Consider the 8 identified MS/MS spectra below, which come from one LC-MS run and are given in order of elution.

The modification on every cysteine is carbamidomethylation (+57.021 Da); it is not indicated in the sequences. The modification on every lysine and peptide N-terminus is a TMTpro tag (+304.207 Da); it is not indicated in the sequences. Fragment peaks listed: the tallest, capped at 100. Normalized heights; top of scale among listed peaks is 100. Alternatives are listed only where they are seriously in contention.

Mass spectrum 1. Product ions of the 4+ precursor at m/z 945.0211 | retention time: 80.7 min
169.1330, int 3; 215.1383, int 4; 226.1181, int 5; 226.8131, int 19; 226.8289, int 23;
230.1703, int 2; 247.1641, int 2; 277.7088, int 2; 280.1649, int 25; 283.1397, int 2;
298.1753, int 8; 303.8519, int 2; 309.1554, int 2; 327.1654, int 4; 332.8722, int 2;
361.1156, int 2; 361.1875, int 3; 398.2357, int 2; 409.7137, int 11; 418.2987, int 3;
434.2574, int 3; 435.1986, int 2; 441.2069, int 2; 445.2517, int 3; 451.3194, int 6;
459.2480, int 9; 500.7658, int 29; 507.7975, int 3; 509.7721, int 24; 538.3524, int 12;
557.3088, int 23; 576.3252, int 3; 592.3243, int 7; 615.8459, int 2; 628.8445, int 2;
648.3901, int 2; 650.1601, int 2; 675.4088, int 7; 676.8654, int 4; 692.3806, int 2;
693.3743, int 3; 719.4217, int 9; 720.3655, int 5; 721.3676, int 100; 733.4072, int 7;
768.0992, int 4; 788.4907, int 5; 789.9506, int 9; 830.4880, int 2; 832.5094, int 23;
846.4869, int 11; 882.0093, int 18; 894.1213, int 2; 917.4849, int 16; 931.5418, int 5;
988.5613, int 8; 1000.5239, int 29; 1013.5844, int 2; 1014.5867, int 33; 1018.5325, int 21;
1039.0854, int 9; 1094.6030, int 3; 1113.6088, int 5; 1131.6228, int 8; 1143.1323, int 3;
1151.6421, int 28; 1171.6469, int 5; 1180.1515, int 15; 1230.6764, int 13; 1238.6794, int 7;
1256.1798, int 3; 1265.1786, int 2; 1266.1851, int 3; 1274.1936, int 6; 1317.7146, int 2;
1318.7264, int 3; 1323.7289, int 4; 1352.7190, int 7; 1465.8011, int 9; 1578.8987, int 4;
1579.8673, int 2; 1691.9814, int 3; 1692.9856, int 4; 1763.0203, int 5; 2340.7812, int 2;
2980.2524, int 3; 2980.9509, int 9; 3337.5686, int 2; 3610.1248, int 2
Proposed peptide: ESAEPVTIVSTGPQTNVALLLNSHPELHSK
Conf.: near certain, 99%
Labelled peaks:
ion	m/z
internal-TI	215.1383
internal-PQ	226.1181
internal-PVT-H2O	280.1649
internal-GPQ	283.1397
internal-PVT	298.1753
internal-PQT-H2O	309.1554
internal-PQT	327.1654
internal-NVAL	398.2357
b1	434.2574
internal-PQTN	441.2069
y1	451.3194
y6(2+)	507.7975
y2	538.3524
y7(2+)	576.3252
b3	592.3243
y3	675.4088
y9(2+)	676.8654
a4	693.3743
b4	721.3676
y10(2+)	733.4072
y18(3+)	768.0992
y4	788.4907
y11(2+)	789.9506
y12(2+)	846.4869
y13(2+)	882.0093
b6	917.4849
y14(2+)	931.5418
y15(2+)	988.5613
b7-H2O	1000.5239
y6	1014.5867
b7	1018.5325
y16(2+)	1039.0854
y17-NH3(2+)	1094.6030
b8-H2O	1113.6088
b8	1131.6228
y18-NH3(2+)	1143.1323
y7	1151.6421
y19-NH3(2+)	1171.6469
y19(2+)	1180.1515
b9	1230.6764
y8	1238.6794
y21-H2O(2+)	1265.1786
y21(2+)	1274.1936
b10	1317.7146
b10 M+1	1318.7264
y22(2+)	1323.7289
y9	1352.7190
y10	1465.8011
y11	1578.8987
y12	1691.9814
y12 M+1	1692.9856
y13	1763.0203

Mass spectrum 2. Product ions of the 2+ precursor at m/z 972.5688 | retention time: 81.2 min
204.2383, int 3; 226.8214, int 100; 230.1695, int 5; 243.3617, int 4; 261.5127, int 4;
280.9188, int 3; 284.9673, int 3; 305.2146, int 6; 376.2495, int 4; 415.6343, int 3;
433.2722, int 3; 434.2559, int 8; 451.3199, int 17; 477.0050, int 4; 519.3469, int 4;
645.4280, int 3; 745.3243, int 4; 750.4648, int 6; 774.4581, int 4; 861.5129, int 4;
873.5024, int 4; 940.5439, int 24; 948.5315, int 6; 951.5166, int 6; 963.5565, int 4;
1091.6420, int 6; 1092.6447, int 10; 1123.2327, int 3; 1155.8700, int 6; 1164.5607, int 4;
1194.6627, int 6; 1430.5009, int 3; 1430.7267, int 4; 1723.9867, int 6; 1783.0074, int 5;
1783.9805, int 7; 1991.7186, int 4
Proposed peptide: AGVLESSFVAEVK
Conf.: near certain, 99%
Labelled peaks:
ion	m/z
whole tag	305.2146
b1	376.2495
b2	433.2722
y1	451.3199
b4	645.4280
y4	750.4648
b5	774.4581
b6	861.5129
b7	948.5315
prec-H2O(2+)	963.5565
b9	1194.6627

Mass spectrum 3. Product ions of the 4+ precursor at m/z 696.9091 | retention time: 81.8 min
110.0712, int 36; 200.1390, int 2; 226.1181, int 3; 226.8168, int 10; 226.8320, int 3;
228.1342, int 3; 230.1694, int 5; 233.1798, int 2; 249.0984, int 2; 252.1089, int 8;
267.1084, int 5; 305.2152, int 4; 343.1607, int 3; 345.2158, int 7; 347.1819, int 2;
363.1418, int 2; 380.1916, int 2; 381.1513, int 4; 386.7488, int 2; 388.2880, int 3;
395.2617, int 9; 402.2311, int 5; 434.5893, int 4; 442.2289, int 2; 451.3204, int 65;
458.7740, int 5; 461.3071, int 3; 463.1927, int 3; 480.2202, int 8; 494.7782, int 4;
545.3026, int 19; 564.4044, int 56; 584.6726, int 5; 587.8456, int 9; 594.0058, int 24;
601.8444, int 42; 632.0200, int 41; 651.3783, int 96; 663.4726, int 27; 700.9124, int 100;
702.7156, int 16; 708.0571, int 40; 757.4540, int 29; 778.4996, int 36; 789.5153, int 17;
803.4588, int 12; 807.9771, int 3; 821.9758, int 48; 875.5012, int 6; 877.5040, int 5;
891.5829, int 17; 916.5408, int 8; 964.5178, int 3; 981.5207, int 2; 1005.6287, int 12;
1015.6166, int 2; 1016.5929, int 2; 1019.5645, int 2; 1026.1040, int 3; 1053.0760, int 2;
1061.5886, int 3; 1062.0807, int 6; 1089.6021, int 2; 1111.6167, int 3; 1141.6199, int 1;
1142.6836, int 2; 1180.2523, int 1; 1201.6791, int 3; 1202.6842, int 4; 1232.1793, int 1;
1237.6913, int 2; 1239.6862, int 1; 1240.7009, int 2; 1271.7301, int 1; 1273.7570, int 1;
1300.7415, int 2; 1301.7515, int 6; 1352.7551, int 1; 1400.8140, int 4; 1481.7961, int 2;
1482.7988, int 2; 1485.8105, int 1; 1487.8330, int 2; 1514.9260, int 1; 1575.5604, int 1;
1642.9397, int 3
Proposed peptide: LRDQGNTIVVIEHNLDVIK
Conf.: near certain, 99%
Labelled peaks:
ion	m/z
immonium H	110.0712
internal-NL-CO	200.1390
internal-NL	228.1342
internal-EH-H2O	249.0984
internal-HN	252.1089
internal-EH	267.1084
whole tag	305.2152
internal-NLD	343.1607
b3(2+)	345.2158
internal-EHN-H2O	363.1418
internal-IEH	380.1916
internal-EHN	381.1513
internal-NLDV	442.2289
y1	451.3204
internal-HNLD	480.2202
b6(2+)	494.7782
b7(2+)	545.3026
y2	564.4044
b13(3+)	594.0058
b8(2+)	601.8444
b14(3+)	632.0200
b9(2+)	651.3783
y3	663.4726
b10(2+)	700.9124
b16(3+)	708.0571
b11(2+)	757.4540
y4	778.4996
b12(2+)	821.9758
y5	891.5829
y6	1005.6287
b16-NH3(2+)	1053.0760
b16(2+)	1061.5886
b7	1089.6021
y7	1142.6836
b8	1202.6842
y8	1271.7301
a9	1273.7570
b9	1301.7515
b10	1400.8140
b12	1642.9397

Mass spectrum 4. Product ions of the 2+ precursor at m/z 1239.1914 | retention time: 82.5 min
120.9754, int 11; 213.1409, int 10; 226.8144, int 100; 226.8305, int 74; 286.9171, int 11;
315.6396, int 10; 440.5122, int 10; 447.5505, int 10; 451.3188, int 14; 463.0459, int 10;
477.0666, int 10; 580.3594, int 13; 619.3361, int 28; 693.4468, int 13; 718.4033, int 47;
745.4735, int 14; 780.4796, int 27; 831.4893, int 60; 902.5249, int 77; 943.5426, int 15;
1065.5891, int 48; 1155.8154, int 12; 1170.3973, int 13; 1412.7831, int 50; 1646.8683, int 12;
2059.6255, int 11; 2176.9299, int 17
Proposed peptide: GEQVLAYPGTTLYSLEK
Conf.: near certain, 99%
Labelled peaks:
ion	m/z
y1	451.3188
y2	580.3594
b3	619.3361
y3	693.4468
b4	718.4033
y4	780.4796
b5	831.4893
b6	902.5249
y5	943.5426
b7	1065.5891
y10	1412.7831

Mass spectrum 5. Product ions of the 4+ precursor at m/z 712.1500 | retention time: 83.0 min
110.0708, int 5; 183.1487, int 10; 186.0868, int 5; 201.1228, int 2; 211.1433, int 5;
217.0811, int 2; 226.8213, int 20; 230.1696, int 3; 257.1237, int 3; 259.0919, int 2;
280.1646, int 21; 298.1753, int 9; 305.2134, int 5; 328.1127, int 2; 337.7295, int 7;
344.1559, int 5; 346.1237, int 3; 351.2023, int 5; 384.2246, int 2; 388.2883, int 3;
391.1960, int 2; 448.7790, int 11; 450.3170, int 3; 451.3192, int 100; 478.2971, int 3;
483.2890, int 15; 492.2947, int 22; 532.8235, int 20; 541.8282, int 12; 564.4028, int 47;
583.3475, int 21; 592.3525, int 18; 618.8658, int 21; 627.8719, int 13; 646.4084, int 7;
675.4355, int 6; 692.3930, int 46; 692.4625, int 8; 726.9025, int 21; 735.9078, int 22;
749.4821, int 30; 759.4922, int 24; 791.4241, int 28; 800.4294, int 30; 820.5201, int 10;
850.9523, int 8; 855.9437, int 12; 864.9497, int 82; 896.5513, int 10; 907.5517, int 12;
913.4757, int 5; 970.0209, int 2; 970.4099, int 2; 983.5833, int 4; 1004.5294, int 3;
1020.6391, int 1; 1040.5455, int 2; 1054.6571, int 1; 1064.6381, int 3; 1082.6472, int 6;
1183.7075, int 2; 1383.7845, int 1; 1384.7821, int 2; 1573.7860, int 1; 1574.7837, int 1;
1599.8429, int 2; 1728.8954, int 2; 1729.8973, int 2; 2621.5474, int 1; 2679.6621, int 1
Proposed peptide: LDLLHSVTAESEEPLSAGQIK
Conf.: near certain, 99%
Labelled peaks:
ion	m/z
immonium H	110.0708
internal-PL-CO	183.1487
internal-GQ	186.0868
internal-VT	201.1228
internal-PL	211.1433
internal-ES	217.0811
internal-AGQ	257.1237
internal-EE	259.0919
internal-PLS-H2O	280.1646
internal-PLS	298.1753
whole tag	305.2134
internal-ESE-H2O	328.1127
internal-SAGQ	344.1559
internal-ESE	346.1237
b5(2+)	448.7790
y1	451.3192
b6-H2O(2+)	483.2890
b6(2+)	492.2947
b7-H2O(2+)	532.8235
b7(2+)	541.8282
y2	564.4028
b8-H2O(2+)	583.3475
b8(2+)	592.3525
b9-H2O(2+)	618.8658
b9(2+)	627.8719
b3	646.4084
y3-NH3	675.4355
b10(2+)	692.3930
y3	692.4625
b11-H2O(2+)	726.9025
b11(2+)	735.9078
y4	749.4821
b4	759.4922
b12-H2O(2+)	791.4241
b12(2+)	800.4294
y5	820.5201
b13-H2O(2+)	855.9437
b13(2+)	864.9497
b5	896.5513
y6	907.5517
b14(2+)	913.4757
b15(2+)	970.0209
b6	983.5833
b16-H2O(2+)	1004.5294
y7	1020.6391
a7	1054.6571
b7-H2O	1064.6381
b7	1082.6472
b8	1183.7075
b10	1383.7845
b10 M+1	1384.7821
b12	1599.8429
b13	1728.8954
b13 M+1	1729.8973

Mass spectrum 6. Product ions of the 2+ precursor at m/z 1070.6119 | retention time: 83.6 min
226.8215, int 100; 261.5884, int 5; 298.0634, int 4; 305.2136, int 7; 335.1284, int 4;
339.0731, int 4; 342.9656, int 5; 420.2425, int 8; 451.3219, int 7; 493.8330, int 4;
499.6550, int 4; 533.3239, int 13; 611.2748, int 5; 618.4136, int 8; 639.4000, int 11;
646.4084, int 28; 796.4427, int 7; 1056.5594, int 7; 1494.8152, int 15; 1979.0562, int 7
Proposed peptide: DLLPLVEGCTVSTK
Conf.: very likely, 90%
Labelled peaks:
ion	m/z
whole tag	305.2136
b1	420.2425
y1	451.3219
b2	533.3239
a3	618.4136
y3	639.4000
b3	646.4084
y7	1056.5594
y11	1494.8152

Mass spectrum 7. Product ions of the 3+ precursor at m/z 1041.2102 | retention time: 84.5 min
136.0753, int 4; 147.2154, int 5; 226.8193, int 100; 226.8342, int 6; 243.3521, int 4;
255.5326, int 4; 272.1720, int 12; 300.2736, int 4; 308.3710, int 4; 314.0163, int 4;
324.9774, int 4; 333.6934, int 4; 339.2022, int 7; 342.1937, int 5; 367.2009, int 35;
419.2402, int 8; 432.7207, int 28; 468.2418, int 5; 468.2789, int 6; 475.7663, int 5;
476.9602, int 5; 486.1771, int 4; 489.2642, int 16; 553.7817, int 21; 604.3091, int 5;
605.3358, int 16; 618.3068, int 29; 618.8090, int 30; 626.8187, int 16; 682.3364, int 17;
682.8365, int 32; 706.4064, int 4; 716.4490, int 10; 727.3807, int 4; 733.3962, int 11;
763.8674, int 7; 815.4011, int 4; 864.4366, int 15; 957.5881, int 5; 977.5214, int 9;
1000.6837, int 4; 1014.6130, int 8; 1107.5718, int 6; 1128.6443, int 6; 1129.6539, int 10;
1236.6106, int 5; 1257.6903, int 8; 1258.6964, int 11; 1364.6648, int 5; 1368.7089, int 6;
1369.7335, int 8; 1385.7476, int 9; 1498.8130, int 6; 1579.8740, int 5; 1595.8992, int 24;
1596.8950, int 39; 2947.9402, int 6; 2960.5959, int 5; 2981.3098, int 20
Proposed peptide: YHQMLEEQYPLQENGQILLAFPR
Conf.: near certain, 99%
Labelled peaks:
ion	m/z
immonium Y	136.0753
y2	272.1720
internal-PLQ	339.2022
b3(2+)	367.2009
y3	419.2402
b4(2+)	432.7207
internal-PLQE	468.2418
b1	468.2789
b5(2+)	489.2642
b6(2+)	553.7817
b2	605.3358
b7(2+)	618.3068
b7(2+) M+1	618.8090
b8(2+)	682.3364
y6	716.4490
b3	733.3962
b9(2+)	763.8674
b4	864.4366
y8	957.5881
b5	977.5214
y9	1014.6130
y10	1128.6443
y11	1257.6903
y11 M+1	1258.6964
y12	1385.7476
y14	1595.8992
y14 M+1	1596.8950

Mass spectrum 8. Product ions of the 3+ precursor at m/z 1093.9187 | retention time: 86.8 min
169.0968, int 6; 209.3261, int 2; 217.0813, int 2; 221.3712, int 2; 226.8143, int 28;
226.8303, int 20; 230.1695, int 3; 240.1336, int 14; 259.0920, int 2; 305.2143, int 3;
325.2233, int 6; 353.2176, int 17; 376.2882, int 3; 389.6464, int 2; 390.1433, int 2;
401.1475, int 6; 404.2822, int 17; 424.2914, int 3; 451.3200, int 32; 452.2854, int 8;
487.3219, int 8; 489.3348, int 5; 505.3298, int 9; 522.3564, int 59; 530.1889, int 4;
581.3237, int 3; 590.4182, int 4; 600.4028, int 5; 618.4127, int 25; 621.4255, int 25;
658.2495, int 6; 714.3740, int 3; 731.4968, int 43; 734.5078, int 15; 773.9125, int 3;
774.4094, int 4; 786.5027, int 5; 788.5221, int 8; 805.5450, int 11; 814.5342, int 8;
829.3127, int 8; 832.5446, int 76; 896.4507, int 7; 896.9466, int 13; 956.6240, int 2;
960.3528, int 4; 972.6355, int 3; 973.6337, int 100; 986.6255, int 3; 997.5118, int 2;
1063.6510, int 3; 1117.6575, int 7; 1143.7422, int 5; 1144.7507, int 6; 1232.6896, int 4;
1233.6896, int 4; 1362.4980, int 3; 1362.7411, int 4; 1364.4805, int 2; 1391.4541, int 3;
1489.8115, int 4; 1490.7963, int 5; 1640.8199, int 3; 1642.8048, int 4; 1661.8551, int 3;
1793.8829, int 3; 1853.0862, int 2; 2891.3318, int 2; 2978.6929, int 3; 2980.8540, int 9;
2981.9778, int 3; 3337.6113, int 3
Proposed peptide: VTILTPGMDEQGNMSEEGIPAALVAK
Conf.: near certain, 99%
Labelled peaks:
ion	m/z
internal-PA	169.0968
internal-SE	217.0813
internal-PAA	240.1336
internal-EE	259.0920
whole tag	305.2143
internal-IPAA	353.2176
a1	376.2882
internal-GNMS	390.1433
internal-PGMD	401.1475
b1	404.2822
y1	451.3200
internal-PAALV	452.2854
y7(2+)	487.3219
b2	505.3298
y2	522.3564
internal-PGMDE	530.1889
a3	590.4182
b3-H2O	600.4028
b3	618.4127
y3	621.4255
internal-PGMDEQ	658.2495
b4	731.4968
y4	734.5078
y5-NH3	788.5221
y5	805.5450
b5-H2O	814.5342
b5	832.5446
y7	973.6337
b7	986.6255
b8	1117.6575
y9	1143.7422
y9 M+1	1144.7507
b9	1232.6896
b9 M+1	1233.6896

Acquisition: Protease for the digest: trypsin. Mass spectrometer: Orbitrap Fusion Lumos.